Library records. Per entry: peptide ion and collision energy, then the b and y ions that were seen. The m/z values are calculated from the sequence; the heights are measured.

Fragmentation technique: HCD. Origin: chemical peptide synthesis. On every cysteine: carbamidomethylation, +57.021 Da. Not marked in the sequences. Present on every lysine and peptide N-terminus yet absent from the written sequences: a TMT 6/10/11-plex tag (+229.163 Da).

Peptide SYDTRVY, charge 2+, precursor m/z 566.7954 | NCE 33
182.08/3 <y1>
281.15/3 <y2>
317.20/3 <b1>
426.72/24 <b5++>
476.26/3 <b6++>
538.30/94 <y4>
595.29/100 <b3>

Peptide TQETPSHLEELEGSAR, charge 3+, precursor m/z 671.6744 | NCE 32
175.12/15 <y1>
246.16/3 <y2>
333.19/3 <y3>
390.21/34 <y4>
459.28/10 <b2>
505.76/90 <b7++>
519.25/28 <y5>
562.30/34 <b8++>
570.79/34 <y10++>
588.32/39 <b3>
614.30/4 <y11++>
626.82/43 <b9++>
632.34/37 <y6>
662.83/17 <y12++>
689.37/62 <b4>
691.34/43 <b10++>
713.35/10 <y13++>
747.89/10 <b11++>
761.38/45 <y7>
786.42/1 <b5>
812.41/8 <b12++>
840.92/3 <b13++>
841.90/1 <y15++>
873.45/75 <b6>
884.43/2 <b14++>
890.42/100 <y8>
919.95/2 <b15++>
1003.51/66 <y9>
1010.51/7 <b7>
1140.56/7 <y10>
1227.60/7 <y11>
1324.65/7 <y12>

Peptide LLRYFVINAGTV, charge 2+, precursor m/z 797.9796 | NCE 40
118.09/9 <y1>
219.13/22 <y2>
276.16/2 <y3>
343.25/16 <b1>
456.34/9 <b2>
511.32/39 <b6++>
567.87/33 <b7++>
612.44/8 <b3>
624.89/100 <b8++>
660.41/21 <b9++>
688.92/29 <b10++>
739.44/4 <b11++>
775.50/3 <b4>
922.57/14 <b5>
1021.64/22 <b6>
1134.72/9 <b7>
1139.62/1 <y10>
1248.77/12 <b8>
1252.70/2 <y11>
1319.80/2 <b9>
1376.83/4 <b10>